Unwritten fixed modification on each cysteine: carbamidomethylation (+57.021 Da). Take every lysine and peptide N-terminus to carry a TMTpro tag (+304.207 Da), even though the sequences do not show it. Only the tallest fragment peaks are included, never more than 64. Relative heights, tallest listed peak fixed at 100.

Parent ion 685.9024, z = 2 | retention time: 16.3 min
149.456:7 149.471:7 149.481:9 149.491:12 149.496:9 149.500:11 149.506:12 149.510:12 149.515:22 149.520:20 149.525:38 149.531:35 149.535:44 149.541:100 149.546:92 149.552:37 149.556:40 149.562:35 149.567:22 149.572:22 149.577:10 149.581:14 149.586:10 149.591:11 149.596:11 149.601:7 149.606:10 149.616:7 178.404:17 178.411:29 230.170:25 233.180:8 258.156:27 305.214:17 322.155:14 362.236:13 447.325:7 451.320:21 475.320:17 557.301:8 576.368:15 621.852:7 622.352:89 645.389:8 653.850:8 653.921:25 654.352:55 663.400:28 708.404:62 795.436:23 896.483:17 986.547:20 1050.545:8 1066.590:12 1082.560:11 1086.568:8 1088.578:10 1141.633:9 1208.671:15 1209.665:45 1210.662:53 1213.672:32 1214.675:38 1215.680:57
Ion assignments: 451.32 y1; 708.40 y3; 795.44 y4; 896.48 y5; 362.24 b1; 475.32 b2; 576.37 b3; 663.40 b4; 645.39 b4-H2O; 447.33 a2; 305.21 cleaved tag
Assignment: GLTSPCK
Assignment confidence: 0.90
Molecular formula: C47[13C]14H105N11[15N]4O17S
Precursor error: +1.3 ppm
Bond coverage: 5 of 6
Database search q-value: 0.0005
Protein: Angiogenin (ANG, P03950)
Observed mass: 1369.790 Da
Order not shown by the fragments: P5-C6

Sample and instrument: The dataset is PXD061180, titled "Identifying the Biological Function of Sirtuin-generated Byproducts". This one is from Homo sapiens. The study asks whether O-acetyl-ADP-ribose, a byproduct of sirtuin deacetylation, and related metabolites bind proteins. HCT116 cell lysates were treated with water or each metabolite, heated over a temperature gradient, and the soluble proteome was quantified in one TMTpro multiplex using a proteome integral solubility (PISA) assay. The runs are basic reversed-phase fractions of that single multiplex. Experimental condition: strain: HCT116; material: cell lysate; extract: soluble fraction after 48-58 °C heat gradient; multiplexed treatments: water control, O-acetyl-ADP-ribose, ADP-ribose, nicotinamide, NAD, AMP (1 mM each). The peptides come from proteins digested with trypsin. The peptide ions were fragmented by HCD; the mass spectrometer was Orbitrap Fusion Lumos.